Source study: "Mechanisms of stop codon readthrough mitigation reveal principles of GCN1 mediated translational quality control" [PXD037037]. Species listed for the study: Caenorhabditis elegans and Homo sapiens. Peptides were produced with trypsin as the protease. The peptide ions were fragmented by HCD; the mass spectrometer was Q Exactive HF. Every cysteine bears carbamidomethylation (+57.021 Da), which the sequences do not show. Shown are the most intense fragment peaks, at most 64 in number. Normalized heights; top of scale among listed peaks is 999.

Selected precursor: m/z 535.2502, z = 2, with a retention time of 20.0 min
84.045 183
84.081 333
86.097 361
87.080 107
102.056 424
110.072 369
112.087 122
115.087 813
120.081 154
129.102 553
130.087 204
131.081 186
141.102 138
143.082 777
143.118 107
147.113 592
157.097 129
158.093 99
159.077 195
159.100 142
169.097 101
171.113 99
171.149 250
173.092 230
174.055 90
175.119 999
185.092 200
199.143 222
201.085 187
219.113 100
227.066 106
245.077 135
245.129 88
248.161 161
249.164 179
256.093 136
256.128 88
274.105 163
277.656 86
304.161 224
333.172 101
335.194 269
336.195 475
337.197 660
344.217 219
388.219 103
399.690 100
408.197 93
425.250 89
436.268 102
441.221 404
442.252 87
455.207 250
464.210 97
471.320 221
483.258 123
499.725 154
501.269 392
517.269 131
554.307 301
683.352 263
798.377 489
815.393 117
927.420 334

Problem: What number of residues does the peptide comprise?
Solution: Peptide length = 9 residues.

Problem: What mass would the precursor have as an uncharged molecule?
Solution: 1068.486 Da, calculated as (m/z − 1.00728) × 2.

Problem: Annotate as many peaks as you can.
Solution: Imm-E-18 = 84.045; Imm-L/I = 86.097; Imm-E = 102.056; Imm-H = 110.072; Imm-R-17 = 112.087; a2 = 115.087; b2 = 143.082; y1-17 = 158.093; internal AE-28 = 173.092; y1 = 175.119; internal AE = 201.085; internal ED-18 = 227.066; internal ED = 245.077; y4(2+) = 277.656; y2 = 304.161; y5-18(2+) = 333.172; y6(2+) = 399.690; y3 = 441.221; y7-18(2+) = 455.207; y7(2+) = 464.210; y8(2+) = 499.725; y4 = 554.307; y5 = 683.352; y6 = 798.377; y7 = 927.420

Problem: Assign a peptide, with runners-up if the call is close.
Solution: AAEDELHER
Match probability: 99%